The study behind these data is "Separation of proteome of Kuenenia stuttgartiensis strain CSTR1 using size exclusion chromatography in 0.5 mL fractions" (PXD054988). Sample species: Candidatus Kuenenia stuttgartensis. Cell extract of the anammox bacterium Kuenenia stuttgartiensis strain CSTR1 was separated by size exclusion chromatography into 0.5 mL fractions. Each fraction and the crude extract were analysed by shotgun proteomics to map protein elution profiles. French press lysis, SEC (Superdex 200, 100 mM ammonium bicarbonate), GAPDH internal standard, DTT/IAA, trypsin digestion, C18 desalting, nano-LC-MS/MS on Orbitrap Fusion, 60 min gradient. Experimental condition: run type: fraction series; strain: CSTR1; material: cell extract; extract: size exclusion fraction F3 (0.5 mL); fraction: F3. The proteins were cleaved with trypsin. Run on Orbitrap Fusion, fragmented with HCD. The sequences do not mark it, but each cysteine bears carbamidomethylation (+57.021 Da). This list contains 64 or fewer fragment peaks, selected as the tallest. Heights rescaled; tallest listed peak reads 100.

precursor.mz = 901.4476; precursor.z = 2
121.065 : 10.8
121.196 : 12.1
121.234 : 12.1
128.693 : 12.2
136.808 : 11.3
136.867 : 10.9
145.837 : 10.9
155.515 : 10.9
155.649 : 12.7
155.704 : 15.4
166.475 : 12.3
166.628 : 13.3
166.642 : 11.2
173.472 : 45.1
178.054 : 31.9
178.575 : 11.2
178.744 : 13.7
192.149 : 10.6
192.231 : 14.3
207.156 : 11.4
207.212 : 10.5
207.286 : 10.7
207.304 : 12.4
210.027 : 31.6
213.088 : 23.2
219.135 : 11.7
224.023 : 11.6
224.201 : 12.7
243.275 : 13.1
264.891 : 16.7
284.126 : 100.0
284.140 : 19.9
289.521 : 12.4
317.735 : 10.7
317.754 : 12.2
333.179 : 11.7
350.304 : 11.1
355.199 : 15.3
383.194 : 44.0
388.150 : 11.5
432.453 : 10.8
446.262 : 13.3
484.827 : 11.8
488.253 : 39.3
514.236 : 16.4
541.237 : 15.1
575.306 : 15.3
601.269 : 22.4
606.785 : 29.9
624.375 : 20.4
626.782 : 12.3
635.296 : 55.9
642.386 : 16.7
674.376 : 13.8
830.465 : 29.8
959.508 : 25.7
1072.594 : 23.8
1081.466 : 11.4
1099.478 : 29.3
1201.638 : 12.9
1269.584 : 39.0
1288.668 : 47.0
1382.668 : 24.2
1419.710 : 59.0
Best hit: DPAVMSEIEGVVELGEK (99%)
Modified residues: none
Protein match: DNA-directed RNA polymerase subunit beta' (rpoC, Q1Q127)
Neutral mass: 1800.881 Da
Fragment ions: 213.088 = b_2; 284.126 = b_3; 333.179 = y_3; 355.199 = a_4; 383.194 = b_4; 446.262 = y_4; 514.236 = b_5; 575.306 = y_5; 601.269 = b_6; 674.376 = y_6; 830.465 = y_8; 959.508 = y_9; 1072.594 = y_10; 1201.638 = y_11; 1288.668 = y_12; 1419.710 = y_13